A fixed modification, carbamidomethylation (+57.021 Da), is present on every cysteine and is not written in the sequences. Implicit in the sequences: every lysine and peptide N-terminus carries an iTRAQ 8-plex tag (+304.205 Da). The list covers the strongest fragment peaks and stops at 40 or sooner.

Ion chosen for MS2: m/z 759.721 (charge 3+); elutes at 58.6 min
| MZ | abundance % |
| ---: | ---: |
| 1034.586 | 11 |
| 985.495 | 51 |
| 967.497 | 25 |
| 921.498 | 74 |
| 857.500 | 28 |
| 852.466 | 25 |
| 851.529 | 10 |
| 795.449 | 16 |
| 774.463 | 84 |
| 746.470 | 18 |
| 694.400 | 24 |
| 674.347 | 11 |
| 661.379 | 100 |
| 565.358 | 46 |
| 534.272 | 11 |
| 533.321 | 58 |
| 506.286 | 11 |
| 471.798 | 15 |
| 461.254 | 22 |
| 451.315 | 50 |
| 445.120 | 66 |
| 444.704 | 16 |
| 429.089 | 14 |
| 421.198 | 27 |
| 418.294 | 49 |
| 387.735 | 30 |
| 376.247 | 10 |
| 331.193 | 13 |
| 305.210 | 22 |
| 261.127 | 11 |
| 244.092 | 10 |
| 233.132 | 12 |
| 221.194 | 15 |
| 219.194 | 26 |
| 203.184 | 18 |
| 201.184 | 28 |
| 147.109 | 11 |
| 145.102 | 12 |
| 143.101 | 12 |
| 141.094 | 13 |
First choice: IDQLM(ox)IEM(ox)DGTENK [0.99]
Mods: oxidation on M5 and oxidation on M8
Formula: C81[13C]14H161N23[15N]2O34S2
Cleavages seen: 12 of 13
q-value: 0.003
Precursor neutral mass: 2276.141 Da
Order not fixed by the main ion series: E7-M8
Annotated peaks: y1 = 451.315, y2 = 565.358, y3 = 694.400, y4 = 795.449, y5 = 852.466, y6 = 967.497, b1 = 418.294, b2 = 533.321, b3 = 661.379, b4 = 774.463, b5 = 921.498, b6 = 1034.586, b5-CH4SO = 857.500, a4 = 746.470, internal-LM(ox)-CO = 233.132, internal-DQ = 244.092, internal-LM(ox) = 261.127, tag ion = 305.210

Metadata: The sample comes from Rattus rattus. Conditions of this sample: material: INS-1E insulinoma cells; strain: INS-1E. Proteins were subjected to digestion with trypsin. Instrument: LTQ Orbitrap Velos; fragmentation: HCD.